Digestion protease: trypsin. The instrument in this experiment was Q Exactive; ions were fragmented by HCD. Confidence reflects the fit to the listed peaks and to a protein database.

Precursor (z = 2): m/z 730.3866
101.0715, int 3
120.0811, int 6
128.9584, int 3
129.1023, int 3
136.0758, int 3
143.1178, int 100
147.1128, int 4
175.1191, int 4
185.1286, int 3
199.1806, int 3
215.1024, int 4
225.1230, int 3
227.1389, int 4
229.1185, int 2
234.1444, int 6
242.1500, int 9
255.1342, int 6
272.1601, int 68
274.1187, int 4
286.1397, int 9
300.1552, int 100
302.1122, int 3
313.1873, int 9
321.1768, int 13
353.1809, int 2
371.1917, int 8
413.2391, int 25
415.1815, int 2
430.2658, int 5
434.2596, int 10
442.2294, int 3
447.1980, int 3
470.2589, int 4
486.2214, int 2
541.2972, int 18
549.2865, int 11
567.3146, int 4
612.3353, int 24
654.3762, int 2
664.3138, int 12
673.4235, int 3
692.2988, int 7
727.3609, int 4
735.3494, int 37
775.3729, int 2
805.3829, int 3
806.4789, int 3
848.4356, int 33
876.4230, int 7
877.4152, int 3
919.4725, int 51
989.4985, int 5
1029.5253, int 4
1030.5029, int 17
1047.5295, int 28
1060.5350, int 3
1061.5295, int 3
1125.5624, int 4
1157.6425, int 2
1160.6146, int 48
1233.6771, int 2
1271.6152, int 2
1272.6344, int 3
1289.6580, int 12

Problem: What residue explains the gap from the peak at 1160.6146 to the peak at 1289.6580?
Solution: The residue mass of glutamate (E) is 129.0426, which matches the gap of 129.0434.

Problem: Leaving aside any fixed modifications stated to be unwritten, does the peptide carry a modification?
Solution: Yes: carbamidomethylation on the N-terminus.

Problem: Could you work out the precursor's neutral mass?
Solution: That works out to 1458.759 Da: (m/z − 1.00728) × 2.

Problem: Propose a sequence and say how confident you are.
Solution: (cam)-LEIQALADDVTSK (0.85); alternatively something unlisted (0.15)

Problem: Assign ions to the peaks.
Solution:
- a1, 143.1178
- b2, 300.1552
- a2, 272.1601
- y9, 919.4725
- y11, 1160.6146
- y7, 735.3494
- y8, 848.4356
- y10, 1047.5295
- b3, 413.2391
- b5, 612.3353
- b4, 541.2972
- y10-NH3, 1030.5029
- y6, 664.3138
- y12, 1289.6580
- y5, 549.2865
- y4, 434.2596
- IQA internal, 313.1873
- IQ internal, 242.1500
- EIQ internal, 371.1917
- y2, 234.1444
- y10-H2O, 1029.5253
- DV internal, 215.1024
- y1, 147.1128
- y1-H2O, 129.1023
- AL internal, 185.1286
- EIQA internal, 442.2294
- imm Q, 101.0715
- y12-NH3, 1272.6344
- EIQ-H2O internal, 353.1809
- LADD internal, 415.1815

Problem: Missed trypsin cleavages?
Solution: None present.

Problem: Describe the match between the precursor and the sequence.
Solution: The computed m/z is 730.3856; the error is therefore +1.4 ppm.